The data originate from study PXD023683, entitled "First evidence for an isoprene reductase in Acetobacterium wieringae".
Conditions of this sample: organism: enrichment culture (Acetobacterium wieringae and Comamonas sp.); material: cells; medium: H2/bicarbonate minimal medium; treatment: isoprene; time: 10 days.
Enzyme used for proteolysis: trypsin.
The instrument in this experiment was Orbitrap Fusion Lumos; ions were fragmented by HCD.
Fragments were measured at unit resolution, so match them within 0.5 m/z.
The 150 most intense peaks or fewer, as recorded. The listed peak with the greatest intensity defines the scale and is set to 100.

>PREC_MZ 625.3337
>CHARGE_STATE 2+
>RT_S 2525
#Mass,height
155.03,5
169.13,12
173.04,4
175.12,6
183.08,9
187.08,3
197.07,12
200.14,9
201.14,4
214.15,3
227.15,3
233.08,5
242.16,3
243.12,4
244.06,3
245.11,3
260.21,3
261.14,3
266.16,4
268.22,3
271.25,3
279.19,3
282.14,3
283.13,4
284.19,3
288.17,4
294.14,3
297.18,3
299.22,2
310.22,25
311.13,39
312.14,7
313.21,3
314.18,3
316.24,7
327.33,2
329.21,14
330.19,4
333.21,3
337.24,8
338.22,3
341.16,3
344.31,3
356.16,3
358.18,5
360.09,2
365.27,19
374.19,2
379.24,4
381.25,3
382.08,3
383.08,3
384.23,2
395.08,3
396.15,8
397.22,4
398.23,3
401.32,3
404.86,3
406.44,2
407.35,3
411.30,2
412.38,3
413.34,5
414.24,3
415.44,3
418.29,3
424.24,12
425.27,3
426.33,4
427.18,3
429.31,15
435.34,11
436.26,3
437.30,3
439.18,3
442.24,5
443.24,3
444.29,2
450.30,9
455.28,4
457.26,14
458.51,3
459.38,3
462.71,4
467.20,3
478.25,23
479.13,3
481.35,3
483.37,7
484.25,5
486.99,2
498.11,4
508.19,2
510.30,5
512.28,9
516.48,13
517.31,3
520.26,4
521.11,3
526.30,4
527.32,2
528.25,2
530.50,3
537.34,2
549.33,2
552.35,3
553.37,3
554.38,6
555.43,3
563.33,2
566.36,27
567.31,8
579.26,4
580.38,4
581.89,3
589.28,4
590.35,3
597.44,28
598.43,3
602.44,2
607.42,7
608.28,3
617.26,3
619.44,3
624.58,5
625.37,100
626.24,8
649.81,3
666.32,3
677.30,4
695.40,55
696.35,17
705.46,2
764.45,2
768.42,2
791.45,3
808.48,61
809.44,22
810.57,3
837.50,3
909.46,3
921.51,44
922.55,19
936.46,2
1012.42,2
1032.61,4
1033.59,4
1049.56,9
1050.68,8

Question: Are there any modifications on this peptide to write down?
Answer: No, there is none to report.

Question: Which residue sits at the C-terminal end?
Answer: Arginine, symbol R.

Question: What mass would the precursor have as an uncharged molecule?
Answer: Applying (m/z − 1.00728) × 2 yields 1248.653 Da.

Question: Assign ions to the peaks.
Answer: 175.12 = y1 +R, 288.17 = y2 +I, 435.34 = y3 +F, 566.36 = y4 +M, 695.40 = y5 +E, 808.48 = y6 +L, 921.51 = y7 +L, 1049.56 = y8 +Q, 329.21 = b3 +EAQ, 442.24 = b4 +L, 271.25 = y2-NH3, 418.29 = y3-NH3, 549.33 = y4-NH3, 791.45 = y6-NH3, 1032.61 = y8-NH3, 516.48 = y8-H2O++, 183.08 = b2-H2O, 311.13 = b3-H2O, 424.24 = b4-H2O, 537.34 = b5-H2O, 436.26 = y3 13C, 567.31 = y4 13C, 696.35 = y5 13C, 809.44 = y6 13C, 922.55 = y7 13C

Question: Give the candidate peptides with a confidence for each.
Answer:
1. EAQLLEMFIR - very high

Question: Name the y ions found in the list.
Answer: y1, y2, y3, y4, y5, y6, y7 and y8.

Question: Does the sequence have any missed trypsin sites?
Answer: Missed cleavages: none.

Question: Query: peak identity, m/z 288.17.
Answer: That peak, m/z 288.17, is y2: the last 2 residues (IR), charge 1+.